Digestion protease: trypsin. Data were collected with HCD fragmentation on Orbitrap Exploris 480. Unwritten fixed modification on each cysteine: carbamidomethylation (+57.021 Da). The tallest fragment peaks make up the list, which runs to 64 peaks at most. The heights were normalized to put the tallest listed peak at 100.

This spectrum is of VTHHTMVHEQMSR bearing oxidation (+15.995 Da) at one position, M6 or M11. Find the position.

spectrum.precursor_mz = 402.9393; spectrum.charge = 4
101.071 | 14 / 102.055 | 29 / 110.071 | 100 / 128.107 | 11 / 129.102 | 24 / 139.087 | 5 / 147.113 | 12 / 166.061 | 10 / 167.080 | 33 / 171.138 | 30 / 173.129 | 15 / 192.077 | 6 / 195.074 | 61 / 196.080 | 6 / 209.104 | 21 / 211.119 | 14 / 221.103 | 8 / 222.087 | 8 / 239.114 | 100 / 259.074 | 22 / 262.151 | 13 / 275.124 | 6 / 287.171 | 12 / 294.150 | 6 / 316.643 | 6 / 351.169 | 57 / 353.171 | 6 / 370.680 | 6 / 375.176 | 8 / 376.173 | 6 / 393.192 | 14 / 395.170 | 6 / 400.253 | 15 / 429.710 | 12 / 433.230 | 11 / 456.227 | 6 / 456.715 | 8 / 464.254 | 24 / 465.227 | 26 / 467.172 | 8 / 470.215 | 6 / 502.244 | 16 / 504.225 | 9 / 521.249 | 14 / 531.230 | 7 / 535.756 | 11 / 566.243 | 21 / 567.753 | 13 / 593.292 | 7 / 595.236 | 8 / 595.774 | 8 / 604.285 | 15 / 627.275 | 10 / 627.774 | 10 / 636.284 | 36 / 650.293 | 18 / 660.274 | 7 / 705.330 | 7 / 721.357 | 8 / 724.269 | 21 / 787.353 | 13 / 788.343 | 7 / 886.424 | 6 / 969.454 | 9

Agreement with y3 at 393.192, y4 at 521.249 and y5 at 650.293 is found for M6 but not for M11. The answer is M6, corresponding to VTHHTM(ox)VHEQMSR.

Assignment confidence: very high
Identified fragments: H immonium 110.071, y10++ 636.284, E immonium 102.055, y5 650.293, a2 173.129, y10-CH4SO++ 604.285, y4 521.249, y3 393.192, Q immonium 101.071, y2 262.151, y6 787.353, y9++ 567.753, y9-CH4SO++ 535.756, y10-NH3++ 627.774, y10-H2O++ 627.275, y4-NH3 504.225, y8-CH4SO 969.454, y3-H2O 375.176, y7 886.424, y11+++ 470.215, int(THH) 376.173, int(HEQ) 395.170, y5-H2O++ 316.643
Likely interfering peptide: EM(ox)AHQELGM(ox)K, charge 3, m/z 402.51; its peaks: y1 147.113, y2 294.150, y3 351.169, y4 464.254, y5 593.292, y6 721.357